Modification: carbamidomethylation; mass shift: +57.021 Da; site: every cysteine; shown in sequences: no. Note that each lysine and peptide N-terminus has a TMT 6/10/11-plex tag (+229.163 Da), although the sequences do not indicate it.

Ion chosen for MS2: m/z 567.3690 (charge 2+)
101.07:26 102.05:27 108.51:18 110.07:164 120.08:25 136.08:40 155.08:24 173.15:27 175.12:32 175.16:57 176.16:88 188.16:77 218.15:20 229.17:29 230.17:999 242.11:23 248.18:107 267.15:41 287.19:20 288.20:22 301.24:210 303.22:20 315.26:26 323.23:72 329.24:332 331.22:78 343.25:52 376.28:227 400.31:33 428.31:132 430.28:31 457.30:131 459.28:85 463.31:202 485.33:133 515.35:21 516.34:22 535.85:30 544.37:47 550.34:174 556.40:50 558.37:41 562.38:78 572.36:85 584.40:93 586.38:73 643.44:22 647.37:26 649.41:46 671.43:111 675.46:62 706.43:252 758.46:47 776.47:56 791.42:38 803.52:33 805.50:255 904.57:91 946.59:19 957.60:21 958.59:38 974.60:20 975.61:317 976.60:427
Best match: VVGVSSK
Match probability: 0.99
Chemical formula: C45[13C]8H94N10[15N]2O14
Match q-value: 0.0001
Protein match: Rho GTPase-activating protein 10 (ARHGAP10, A1A4S6)
Position in protein: 419-425
Fragment annotation: cleaved tag at 230.17, a1 at 301.24, b1 at 329.24, y1 at 376.28, a2 at 400.31, b2 at 428.31, y2 at 463.31, b3 at 485.33, y3 at 550.34, a4 at 556.40, parent-H2O 2+ at 558.37, b4 at 584.40, a5 at 643.44, y4 at 649.41, b5 at 671.43, y5 at 706.43, b6 at 758.46, y6 at 805.50

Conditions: The sample under study is from Homo sapiens. Recorded for this sample: strain: A549; material: cells; time: 3 days after transfection; medium: DMEM with 10% fetal calf serum; mixed conditions: siControl and siKMT9alpha knock-down, 4 replicates each. The peptides result from digestion with trypsin. MS/MS on Q Exactive, fragmentation by HCD.